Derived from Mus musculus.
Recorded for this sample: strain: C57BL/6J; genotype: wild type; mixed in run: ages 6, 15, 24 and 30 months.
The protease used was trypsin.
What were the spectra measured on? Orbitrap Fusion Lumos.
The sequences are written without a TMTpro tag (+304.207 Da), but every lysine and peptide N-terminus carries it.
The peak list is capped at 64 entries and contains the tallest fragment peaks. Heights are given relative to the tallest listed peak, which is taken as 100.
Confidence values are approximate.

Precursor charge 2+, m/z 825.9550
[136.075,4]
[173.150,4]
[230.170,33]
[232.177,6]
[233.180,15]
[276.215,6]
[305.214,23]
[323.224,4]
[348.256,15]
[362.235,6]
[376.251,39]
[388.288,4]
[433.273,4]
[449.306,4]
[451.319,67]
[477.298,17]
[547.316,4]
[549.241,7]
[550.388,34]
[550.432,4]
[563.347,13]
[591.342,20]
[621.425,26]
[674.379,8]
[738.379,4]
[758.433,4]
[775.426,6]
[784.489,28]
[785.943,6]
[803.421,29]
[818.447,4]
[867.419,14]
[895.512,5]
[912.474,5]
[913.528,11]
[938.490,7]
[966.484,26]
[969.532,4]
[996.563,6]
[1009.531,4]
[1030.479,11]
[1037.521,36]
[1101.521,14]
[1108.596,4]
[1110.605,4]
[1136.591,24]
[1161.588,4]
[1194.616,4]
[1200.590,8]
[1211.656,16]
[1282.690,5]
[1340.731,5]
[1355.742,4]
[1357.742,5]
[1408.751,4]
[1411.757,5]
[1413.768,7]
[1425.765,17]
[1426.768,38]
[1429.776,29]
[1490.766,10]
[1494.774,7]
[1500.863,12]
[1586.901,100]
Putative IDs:
#1 ATNM(ox)EYAVK | 99%
Molecular formula: C60[13C]14H121N13[15N]4O22S | Calculated monoisotopic mass: 1649.8944 Da | Mass error: +0.6 ppm | Matched intensity: 56% | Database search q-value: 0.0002 | Species: Mus musculus | Measured neutral mass: 1649.895 Da | Residues the ladder does not order: none
Assigned peaks:
imm. Y: 136.075
intact tag: 305.214
a1+: 348.256
b1+: 376.251
a2+: 449.306
y1+: 451.319
b2+: 477.298
y2+: 550.388
a3+: 563.347
b3+: 591.342
y3+: 621.425
b4-CH4SO+: 674.379
b4+: 738.379
y4+: 784.489
b5-CH4SO+: 803.421
b5+: 867.419
y5-H2O+: 895.512
y5+: 913.528
b6-CH4SO+: 966.484
y6-CH4SO+: 996.563
b6+: 1030.479
b7-CH4SO+: 1037.521
b7+: 1101.521
y7-CH4SO+: 1110.605
b8-CH4SO+: 1136.591
b8+: 1200.590
y8-CH4SO+: 1211.656